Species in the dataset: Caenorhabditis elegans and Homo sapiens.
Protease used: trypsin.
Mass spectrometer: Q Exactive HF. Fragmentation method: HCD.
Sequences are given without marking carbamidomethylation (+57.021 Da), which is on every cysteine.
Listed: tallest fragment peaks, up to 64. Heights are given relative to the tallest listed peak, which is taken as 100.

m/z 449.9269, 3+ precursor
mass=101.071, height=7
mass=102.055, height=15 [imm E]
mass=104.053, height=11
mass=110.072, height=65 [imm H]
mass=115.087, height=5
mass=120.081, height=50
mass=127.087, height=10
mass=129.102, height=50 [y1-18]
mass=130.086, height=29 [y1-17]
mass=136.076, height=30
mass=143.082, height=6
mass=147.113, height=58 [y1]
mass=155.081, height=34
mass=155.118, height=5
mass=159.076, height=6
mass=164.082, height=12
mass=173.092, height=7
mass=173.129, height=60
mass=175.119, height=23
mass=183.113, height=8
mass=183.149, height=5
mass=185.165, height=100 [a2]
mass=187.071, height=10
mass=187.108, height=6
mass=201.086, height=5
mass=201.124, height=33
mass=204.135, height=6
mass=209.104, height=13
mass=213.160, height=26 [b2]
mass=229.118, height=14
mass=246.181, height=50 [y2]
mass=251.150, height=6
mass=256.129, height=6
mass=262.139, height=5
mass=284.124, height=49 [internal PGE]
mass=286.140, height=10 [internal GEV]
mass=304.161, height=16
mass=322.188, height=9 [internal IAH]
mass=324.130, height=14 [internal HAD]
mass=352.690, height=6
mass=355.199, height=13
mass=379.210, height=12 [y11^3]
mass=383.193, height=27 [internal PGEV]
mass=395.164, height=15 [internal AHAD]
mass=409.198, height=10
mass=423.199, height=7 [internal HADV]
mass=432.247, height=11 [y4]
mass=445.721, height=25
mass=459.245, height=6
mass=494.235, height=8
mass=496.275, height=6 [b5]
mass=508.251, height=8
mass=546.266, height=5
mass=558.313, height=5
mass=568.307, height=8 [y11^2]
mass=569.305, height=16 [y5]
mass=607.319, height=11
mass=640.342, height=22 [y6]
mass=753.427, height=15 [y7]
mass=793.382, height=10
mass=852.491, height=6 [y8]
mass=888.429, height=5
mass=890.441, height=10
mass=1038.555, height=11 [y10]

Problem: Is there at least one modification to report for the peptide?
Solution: Modifications to report: none.

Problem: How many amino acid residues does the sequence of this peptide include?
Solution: It contains 13 residues.

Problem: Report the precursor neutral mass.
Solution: Take the m/z, subtract 1.00728, multiply what remains by 3, and you get 1346.759 Da.

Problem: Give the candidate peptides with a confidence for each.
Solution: VLPGEVIAHADVK
Match confidence: 0.99